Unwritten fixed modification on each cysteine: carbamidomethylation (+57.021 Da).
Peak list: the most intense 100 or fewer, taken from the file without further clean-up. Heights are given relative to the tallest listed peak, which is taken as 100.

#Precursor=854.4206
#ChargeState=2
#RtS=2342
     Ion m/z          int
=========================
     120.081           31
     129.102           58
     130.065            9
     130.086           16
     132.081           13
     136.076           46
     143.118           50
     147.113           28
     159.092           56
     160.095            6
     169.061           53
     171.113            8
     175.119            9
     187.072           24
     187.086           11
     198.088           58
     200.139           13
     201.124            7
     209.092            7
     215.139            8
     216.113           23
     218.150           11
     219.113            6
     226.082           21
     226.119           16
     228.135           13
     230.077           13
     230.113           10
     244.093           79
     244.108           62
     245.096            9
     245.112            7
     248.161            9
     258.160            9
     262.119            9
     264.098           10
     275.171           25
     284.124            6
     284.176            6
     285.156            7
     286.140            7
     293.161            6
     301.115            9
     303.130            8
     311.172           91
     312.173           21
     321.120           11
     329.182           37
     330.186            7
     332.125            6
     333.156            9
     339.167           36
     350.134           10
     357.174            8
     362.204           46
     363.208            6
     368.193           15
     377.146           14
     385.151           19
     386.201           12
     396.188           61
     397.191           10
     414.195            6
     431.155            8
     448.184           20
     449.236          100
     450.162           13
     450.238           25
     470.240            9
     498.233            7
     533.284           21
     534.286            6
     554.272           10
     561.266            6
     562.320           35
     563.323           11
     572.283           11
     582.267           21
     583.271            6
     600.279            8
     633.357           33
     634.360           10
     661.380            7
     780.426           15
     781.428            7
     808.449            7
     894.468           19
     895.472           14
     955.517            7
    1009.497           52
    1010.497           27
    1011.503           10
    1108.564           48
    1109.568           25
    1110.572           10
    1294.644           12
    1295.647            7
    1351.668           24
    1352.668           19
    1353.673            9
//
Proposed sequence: EGGIGWVDNFAISSGAK
How sure: 0.99
Close rivals: n/a
Theoretical neutral mass: 1706.8264 Da | Error: +0.1 ppm | Matched intensity: 74% | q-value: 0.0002 | Residues the ladder does not order: E1-G2
Identified fragments: 449.24 y5 | 244.09 b3 | 244.11 GW internal | 396.19 b5-H2O | 129.10 y1-H2O | 159.09 Imm-W | 169.06 b2-H2O | 1009.50 y10 | 143.12 GI-CO internal | 1108.56 y11 | 362.20 y4 | 329.18 a4 | 339.17 b4-H2O | 562.32 y6 | 633.36 y7 | 120.08 Imm-F | 147.11 y1 | 1010.50 y10 13C | 275.17 y3 | 450.24 y5 13C | 1109.57 y11 13C | 187.07 b2 | 1351.67 y13 | 216.11 GW-CO internal | 226.08 b3-H2O | 582.27 b6-H2O | 448.18 DNFA internal | 1352.67 y13 13C | 894.47 y9 | 130.09 y1-NH3 | 780.43 y8 | 377.15 DNF internal | 895.47 y9 13C | 228.14 GGI internal | 230.08 DN internal | 200.14 y2-H2O | 386.20 a5 | 1294.64 y12 | 563.32 y6 13C | 572.28 a6 | 218.15 y2 | 634.36 y7 13C | 397.19 b5-H2O 13C | 1110.57 y11 13C2 | 1011.50 y10 13C2 | 262.12 NF internal | 245.10 b3 13C | 1353.67 y13 13C2 | 333.16 NFA internal | 171.11 GI internal | 600.28 b6 | 303.13 SSGA internal | 357.17 b4 | 285.16 GGIG internal | 201.12 y2-NH3 | 245.11 GW internal 13C | 330.19 a4 13C | 781.43 y8 13C | 1295.65 y12 13C | 414.20 b5 | 583.27 b6-H2O 13C | 160.10 Imm-W 13C | 219.11 FA internal | 363.21 y4 13C

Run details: The material is from Vibrio anguillarum. Digested with trypsin. Instrument used: Q Exactive. Fragmentation used: HCD.